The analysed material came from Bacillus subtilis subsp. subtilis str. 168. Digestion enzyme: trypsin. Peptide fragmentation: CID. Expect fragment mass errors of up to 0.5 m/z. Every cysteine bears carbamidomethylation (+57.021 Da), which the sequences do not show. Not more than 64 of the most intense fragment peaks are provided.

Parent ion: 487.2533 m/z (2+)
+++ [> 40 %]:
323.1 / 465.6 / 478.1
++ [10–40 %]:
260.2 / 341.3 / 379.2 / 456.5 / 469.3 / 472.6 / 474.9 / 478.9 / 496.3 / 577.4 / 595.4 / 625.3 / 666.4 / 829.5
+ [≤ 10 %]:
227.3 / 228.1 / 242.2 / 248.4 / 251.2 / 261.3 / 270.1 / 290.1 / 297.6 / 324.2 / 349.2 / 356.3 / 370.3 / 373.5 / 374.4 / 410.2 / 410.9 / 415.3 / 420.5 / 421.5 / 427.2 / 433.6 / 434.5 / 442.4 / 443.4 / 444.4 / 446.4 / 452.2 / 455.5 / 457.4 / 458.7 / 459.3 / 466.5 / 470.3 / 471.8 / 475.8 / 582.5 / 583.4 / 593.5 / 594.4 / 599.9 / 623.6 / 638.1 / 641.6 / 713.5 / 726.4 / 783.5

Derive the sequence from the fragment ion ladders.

With a charge of 2+, the precursor at m/z 487.2533 amounts to 972.492 Da as a neutral molecule.

Stepping through the y ions from the C-terminus, beginning from water plus a proton (19.018):
y 349.2: +330.2 = an unresolved gap
y 496.3: +147.1 = F
y 595.4: +99.1 = V
y 666.4: +71.0 = A
y 829.5: +163.1 = Y
Difference between MH+ and the last y ion: 144.0 = maybe G + S; order not shown

Beginning at a proton (1.007), read the b ions from the N-terminus:
b 379.2: +378.2 = an unresolved gap
b 625.3: +246.1 = maybe D + M, or F + V, or M(+15.99) + V; order not shown
b 726.4: +101.1 = T
Last b -> MH+ - H2O (whole peptide): 229.1 = maybe D + N, or K/Q + T; order not shown

These singly charged ions give only part of the sequence: <gap 144.0>YAVFT<gap 229.1>.

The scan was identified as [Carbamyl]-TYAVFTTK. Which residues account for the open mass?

- [Carbamyl]-T: calculated 144.053, observed 144.0
- TK: calculated 229.143, observed 229.1
Its calculated mass is 972.492 Da, and the precursor gives 972.492.

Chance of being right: 90%
Explained peaks:
m/z 349.2: y3 +TTK
m/z 496.3: y4 +F
m/z 595.4: y5 +V
m/z 666.4: y6 +A
m/z 829.5: y7 +Y
m/z 415.3: y7(2+)
m/z 379.2: b3 +[Carbamyl]-TYA
m/z 625.3: b5 +VF
m/z 726.4: b6 +T
m/z 577.4: y5-18
m/z 290.1: b2-18
m/z 478.1: prec-18(2+)